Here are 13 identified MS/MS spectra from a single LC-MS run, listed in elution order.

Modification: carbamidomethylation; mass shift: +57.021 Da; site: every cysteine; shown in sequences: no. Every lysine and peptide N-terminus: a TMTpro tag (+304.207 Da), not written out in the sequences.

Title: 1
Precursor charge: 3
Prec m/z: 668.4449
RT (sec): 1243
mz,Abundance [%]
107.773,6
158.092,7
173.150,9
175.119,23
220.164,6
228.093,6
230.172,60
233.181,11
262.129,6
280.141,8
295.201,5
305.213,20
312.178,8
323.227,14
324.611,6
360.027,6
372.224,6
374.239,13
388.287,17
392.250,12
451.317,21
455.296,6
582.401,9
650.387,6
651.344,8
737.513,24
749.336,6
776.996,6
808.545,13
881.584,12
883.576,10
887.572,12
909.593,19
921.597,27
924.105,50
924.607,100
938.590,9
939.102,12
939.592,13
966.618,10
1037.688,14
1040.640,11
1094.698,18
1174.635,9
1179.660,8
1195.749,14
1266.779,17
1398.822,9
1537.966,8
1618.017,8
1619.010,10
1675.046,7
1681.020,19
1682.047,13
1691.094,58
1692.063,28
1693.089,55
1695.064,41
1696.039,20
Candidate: KATGPGKK (98%)
Explained intensity: 19% | Backbone bonds with an ion: 5 of 7
Fragment assignments: 305.213 is whole tag, 451.317 is y1, 455.296 is b3++, 737.513 is b1, 776.996 is b7++, 808.545 is b2, 881.584 is a3, 909.593 is b3, 966.618 is b4, 1037.688 is y4, 1094.698 is y5, 1195.749 is y6, 1266.779 is y7

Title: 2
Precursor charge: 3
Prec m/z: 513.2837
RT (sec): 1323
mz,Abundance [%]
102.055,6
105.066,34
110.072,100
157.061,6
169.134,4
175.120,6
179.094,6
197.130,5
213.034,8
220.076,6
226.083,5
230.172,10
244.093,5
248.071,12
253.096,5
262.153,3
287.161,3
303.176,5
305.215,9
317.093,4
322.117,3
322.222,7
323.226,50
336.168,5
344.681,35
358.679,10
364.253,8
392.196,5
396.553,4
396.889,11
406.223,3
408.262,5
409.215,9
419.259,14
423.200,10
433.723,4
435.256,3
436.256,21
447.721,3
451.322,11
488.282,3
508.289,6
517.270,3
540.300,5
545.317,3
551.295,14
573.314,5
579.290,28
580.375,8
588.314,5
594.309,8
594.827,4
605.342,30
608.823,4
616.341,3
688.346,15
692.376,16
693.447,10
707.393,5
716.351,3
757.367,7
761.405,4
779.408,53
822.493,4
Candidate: NCHELEK (98%)
Explained intensity: 31% | Backbone bonds with an ion: 5 of 6
Fragment assignments: 102.055 is Imm-E, 110.072 is Imm-H, 305.215 is whole tag, 358.679 is b3++, 419.259 is b1, 423.200 is b4++, 451.322 is y1, 551.295 is a2, 579.290 is b2, 693.447 is y3, 716.351 is b3, 822.493 is y4

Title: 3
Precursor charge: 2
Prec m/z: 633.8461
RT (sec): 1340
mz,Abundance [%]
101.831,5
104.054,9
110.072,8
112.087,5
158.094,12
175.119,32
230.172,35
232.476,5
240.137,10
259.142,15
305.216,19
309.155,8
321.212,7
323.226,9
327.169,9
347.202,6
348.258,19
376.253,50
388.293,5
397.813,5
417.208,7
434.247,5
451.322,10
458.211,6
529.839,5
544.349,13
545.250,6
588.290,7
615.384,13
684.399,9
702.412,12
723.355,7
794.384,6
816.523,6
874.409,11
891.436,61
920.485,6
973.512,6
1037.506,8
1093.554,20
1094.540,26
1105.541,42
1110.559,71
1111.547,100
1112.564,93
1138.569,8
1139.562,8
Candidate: APAASMSATR (99%)
Explained intensity: 39% | Backbone bonds with an ion: 7 of 9
Fragment assignments: 104.054 is Imm-M, 112.087 is Imm-R-NH3, 158.094 is y1-NH3, 175.119 is y1, 259.142 is y2-NH3, 305.216 is whole tag, 327.169 is int(PAAS), 347.202 is y3, 348.258 is a1, 376.253 is b1, 417.208 is y4-NH3, 458.211 is int(PAASM), 544.349 is b3, 615.384 is b4, 684.399 is b5-H2O, 702.412 is b5, 723.355 is y7, 794.384 is y8, 874.409 is y9-NH3, 891.436 is y9, 920.485 is b7, 973.512 is b8-H2O

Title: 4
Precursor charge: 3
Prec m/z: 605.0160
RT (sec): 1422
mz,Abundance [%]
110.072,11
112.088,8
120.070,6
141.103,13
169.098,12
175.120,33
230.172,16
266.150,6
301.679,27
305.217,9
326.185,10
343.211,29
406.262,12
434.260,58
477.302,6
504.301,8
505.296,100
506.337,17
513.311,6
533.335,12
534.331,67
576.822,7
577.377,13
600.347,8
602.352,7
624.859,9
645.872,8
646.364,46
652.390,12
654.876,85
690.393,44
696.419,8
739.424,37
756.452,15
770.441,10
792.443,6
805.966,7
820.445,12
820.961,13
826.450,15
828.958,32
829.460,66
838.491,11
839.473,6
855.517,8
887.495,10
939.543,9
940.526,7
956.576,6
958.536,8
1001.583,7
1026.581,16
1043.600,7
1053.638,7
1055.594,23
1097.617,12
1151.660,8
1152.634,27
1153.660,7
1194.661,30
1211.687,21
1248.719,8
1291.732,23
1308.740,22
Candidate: EAPPASTVSGIRPAR (99%)
Explained intensity: 60% | Backbone bonds with an ion: 9 of 14
Fragment assignments: 112.088 is Imm-R-NH3, 141.103 is int(AP-CO), 169.098 is int(AP), 175.120 is y1, 266.150 is int(APP), 305.217 is whole tag, 326.185 is y3-NH3, 343.211 is y3, 406.262 is a1, 434.260 is b1, 477.302 is a2, 505.296 is b2, 602.352 is b3, 645.872 is y13-H2O++, 646.364 is y13-NH3++, 652.390 is y6-NH3, 654.876 is y13++, 690.393 is y14++, 739.424 is y7-NH3, 756.452 is y7, 770.441 is b5, 838.491 is y8-NH3, 855.517 is y8, 939.543 is y9-NH3, 956.576 is y9, 1026.581 is y10-NH3, 1043.600 is y10, 1097.617 is y11-NH3, 1194.661 is y12-NH3, 1211.687 is y12, 1291.732 is y13-NH3, 1308.740 is y13

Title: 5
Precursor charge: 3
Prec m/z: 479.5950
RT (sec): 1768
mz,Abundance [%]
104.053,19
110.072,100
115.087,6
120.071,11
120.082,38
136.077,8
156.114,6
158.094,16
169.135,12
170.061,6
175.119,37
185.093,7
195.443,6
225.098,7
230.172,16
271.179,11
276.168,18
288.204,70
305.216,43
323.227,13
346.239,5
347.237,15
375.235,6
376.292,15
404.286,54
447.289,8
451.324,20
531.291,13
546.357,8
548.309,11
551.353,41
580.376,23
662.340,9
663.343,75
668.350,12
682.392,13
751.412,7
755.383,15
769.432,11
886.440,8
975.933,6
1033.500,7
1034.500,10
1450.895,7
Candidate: VFMSHQDLR (99%)
Explained intensity: 62% | Backbone bonds with an ion: 7 of 8
Fragment assignments: 104.053 is Imm-M, 110.072 is Imm-H, 120.082 is Imm-F, 158.094 is y1-NH3, 175.119 is y1, 225.098 is int(SH), 271.179 is y2-NH3, 288.204 is y2, 305.216 is whole tag, 376.292 is a1, 404.286 is b1, 531.291 is y4, 551.353 is b2, 668.350 is y5, 682.392 is b3, 751.412 is b4-H2O, 755.383 is y6, 769.432 is b4, 1033.500 is y8

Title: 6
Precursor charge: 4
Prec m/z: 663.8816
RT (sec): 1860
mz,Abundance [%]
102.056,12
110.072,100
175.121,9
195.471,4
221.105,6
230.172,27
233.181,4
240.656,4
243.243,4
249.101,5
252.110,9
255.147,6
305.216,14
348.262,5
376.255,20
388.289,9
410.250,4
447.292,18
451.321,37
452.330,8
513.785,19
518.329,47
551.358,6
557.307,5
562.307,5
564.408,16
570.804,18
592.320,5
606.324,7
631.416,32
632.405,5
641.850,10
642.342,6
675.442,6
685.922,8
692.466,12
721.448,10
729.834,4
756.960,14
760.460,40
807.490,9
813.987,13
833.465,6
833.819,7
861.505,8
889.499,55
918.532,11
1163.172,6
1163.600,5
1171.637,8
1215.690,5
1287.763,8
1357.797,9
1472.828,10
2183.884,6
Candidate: AAALEEHNAAMKDQLK (99%)
Explained intensity: 72% | Backbone bonds with an ion: 14 of 15
Fragment assignments: 102.056 is Imm-E, 110.072 is Imm-H, 252.110 is int(HN), 305.216 is whole tag, 348.262 is a1, 376.255 is b1, 447.292 is b2, 451.321 is y1, 513.785 is b7++, 518.329 is b3, 564.408 is y2, 570.804 is b8++, 606.324 is b9++, 631.416 is b4, 641.850 is b10++, 675.442 is y3-NH3, 685.922 is y6++, 692.466 is y3, 721.448 is y7++, 756.960 is y8++, 760.460 is b5, 807.490 is y4, 813.987 is y9++, 861.505 is a6, 889.499 is b6

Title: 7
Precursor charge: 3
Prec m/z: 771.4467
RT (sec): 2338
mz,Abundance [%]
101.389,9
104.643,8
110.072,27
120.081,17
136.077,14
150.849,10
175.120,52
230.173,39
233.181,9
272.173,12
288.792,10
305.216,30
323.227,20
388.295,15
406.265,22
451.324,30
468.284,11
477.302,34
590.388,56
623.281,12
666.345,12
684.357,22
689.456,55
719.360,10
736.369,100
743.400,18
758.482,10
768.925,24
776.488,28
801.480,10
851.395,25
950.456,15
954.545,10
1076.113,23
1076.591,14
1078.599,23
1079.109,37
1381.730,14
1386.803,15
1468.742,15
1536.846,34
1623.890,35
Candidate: TALVSPGKVDLMTSER (99%)
Explained intensity: 55% | Backbone bonds with an ion: 10 of 15
Fragment assignments: 175.120 is y1, 305.216 is whole tag, 406.265 is b1, 477.302 is b2, 590.388 is b3, 623.281 is y5, 689.456 is b4, 736.369 is y6, 758.482 is b5-H2O, 768.925 is y11++, 776.488 is b5, 801.480 is int(PGKVD), 851.395 is y7, 950.456 is y8, 1536.846 is y11, 1623.890 is y12

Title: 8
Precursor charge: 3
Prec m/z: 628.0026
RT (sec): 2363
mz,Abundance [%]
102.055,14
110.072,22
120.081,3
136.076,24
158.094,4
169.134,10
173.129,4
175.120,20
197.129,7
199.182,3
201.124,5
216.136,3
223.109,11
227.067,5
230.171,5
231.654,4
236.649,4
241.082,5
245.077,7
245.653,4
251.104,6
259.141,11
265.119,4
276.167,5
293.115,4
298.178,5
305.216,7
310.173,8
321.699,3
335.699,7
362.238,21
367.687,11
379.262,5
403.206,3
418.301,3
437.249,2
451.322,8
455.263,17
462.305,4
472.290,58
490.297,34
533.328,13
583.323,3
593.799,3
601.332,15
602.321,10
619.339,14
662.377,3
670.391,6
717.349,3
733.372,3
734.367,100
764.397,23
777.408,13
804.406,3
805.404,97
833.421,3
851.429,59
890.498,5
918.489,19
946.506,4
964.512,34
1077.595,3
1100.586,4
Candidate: GQEDAILSYEPVTR (99%)
Explained intensity: 83% | Backbone bonds with an ion: 12 of 13
Fragment assignments: 102.055 is Imm-E, 136.076 is Imm-Y, 158.094 is y1-NH3, 169.134 is int(PV-CO), 173.129 is int(LS-CO), 175.120 is y1, 197.129 is int(PV), 201.124 is int(LS), 223.109 is int(SY-CO), 227.067 is int(ED-H2O), 236.649 is y4++, 245.077 is int(ED), 251.104 is int(SY), 259.141 is y2-NH3, 265.119 is int(YE-CO), 276.167 is y2, 293.115 is int(YE), 298.178 is int(PVT), 305.216 is whole tag, 362.238 is b1, 455.263 is y4-NH3, 462.305 is a2, 472.290 is y4, 490.297 is b2, 583.323 is y5-H2O, 601.332 is y5, 619.339 is b3, 734.367 is b4, 764.397 is y6, 777.408 is a5, 805.404 is b5, 833.421 is y7-H2O, 851.429 is y7, 890.498 is a6, 918.489 is b6, 946.506 is y8-H2O, 964.512 is y8, 1077.595 is y9, 1100.586 is b8-H2O

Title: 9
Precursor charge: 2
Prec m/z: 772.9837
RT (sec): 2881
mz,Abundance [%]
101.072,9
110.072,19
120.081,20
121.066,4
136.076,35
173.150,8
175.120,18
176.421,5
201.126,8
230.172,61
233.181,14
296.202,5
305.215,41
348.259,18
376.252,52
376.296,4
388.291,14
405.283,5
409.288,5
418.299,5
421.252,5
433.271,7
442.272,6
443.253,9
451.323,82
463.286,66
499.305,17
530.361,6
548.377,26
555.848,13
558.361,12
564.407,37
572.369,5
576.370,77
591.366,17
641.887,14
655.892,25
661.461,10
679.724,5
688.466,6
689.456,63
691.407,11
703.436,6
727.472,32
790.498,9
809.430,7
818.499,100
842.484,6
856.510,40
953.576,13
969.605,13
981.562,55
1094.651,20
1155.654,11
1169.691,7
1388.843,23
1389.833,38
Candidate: ASLIEYIK (99%)
Explained intensity: 65% | Backbone bonds with an ion: 7 of 7
Fragment assignments: 136.076 is Imm-Y, 201.126 is int(SL), 305.215 is whole tag, 348.259 is a1, 376.252 is b1, 443.253 is int(SLIE), 451.323 is y1, 463.286 is b2, 548.377 is a3, 558.361 is b3-H2O, 564.407 is y2, 576.370 is b3, 661.461 is a4, 689.456 is b4, 727.472 is y3, 790.498 is a5, 818.499 is b5, 856.510 is y4, 969.605 is y5, 981.562 is b6, 1094.651 is b7

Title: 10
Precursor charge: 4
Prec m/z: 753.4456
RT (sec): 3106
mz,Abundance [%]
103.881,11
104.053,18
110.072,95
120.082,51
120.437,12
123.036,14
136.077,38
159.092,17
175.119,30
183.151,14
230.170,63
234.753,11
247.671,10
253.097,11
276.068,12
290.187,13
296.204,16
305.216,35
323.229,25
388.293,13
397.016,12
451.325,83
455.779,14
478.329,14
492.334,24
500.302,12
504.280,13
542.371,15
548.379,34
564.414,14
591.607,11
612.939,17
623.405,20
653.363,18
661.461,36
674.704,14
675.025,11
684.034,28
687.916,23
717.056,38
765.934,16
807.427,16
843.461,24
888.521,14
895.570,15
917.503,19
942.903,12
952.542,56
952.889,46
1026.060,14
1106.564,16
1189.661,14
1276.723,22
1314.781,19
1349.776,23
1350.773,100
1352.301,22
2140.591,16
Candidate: KFVVYEVLREDEFSPLK (90%)
Explained intensity: 24% | Backbone bonds with an ion: 7 of 16
Fragment assignments: 120.082 is Imm-F, 136.077 is Imm-Y, 305.216 is whole tag, 451.325 is y1, 492.334 is b3++, 564.414 is y2, 623.405 is b5++, 661.461 is y3, 687.916 is b6++, 895.570 is y5

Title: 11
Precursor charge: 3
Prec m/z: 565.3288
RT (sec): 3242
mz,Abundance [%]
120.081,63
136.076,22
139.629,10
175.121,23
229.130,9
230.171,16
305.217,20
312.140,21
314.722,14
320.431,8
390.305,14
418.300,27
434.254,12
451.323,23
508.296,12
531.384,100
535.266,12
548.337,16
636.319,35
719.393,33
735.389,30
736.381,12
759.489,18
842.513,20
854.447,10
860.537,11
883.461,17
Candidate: LLPMTVVTMASAR (99%)
Explained intensity: 53% | Backbone bonds with an ion: 8 of 12
Fragment assignments: 175.121 is y1, 229.130 is y2-NH3, 305.217 is whole tag, 390.305 is a1, 418.300 is b1, 531.384 is b2, 535.266 is y5, 636.319 is y6, 735.389 is y7, 759.489 is b4, 842.513 is b5-H2O, 860.537 is b5

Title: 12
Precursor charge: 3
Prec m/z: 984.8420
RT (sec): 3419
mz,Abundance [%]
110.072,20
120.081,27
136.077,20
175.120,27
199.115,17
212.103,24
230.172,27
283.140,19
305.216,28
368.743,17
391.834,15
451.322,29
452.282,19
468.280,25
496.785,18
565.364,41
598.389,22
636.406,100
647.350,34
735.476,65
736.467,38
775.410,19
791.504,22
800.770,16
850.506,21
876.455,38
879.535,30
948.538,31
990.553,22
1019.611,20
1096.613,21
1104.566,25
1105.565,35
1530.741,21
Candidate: FLAVGSSEQTVDFYDLTQGTSLNR (90%)
Explained intensity: 53% | Backbone bonds with an ion: 10 of 23
Fragment assignments: 120.081 is Imm-F, 136.077 is Imm-Y, 175.120 is y1, 305.216 is whole tag, 452.282 is b1, 565.364 is b2, 636.406 is b3, 647.350 is y6, 735.476 is b4, 775.410 is y7, 876.455 is y8, 879.535 is b6, 948.538 is b7-H2O, 1104.566 is y10

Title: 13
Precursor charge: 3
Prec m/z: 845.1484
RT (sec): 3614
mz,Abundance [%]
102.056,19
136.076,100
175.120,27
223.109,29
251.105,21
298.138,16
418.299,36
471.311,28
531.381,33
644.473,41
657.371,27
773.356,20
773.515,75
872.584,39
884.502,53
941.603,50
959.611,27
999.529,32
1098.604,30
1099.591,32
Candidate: LLLEVSYEAIVDGGINPASLR (99%)
Explained intensity: 87% | Backbone bonds with an ion: 11 of 20
Fragment assignments: 102.056 is Imm-E, 136.076 is Imm-Y, 175.120 is y1, 223.109 is int(SY-CO), 251.105 is int(SY), 418.299 is b1, 531.381 is b2, 644.473 is b3, 657.371 is y6, 773.515 is b4, 872.584 is b5, 884.502 is y9, 941.603 is b6-H2O, 959.611 is b6, 999.529 is y10, 1098.604 is y11

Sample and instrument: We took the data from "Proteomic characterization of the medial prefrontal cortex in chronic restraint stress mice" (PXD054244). Sample species: Mus musculus. Experimental condition: material: medial prefrontal cortex. The digesting enzyme was trypsin. What were the spectra measured on? Orbitrap Fusion Lumos.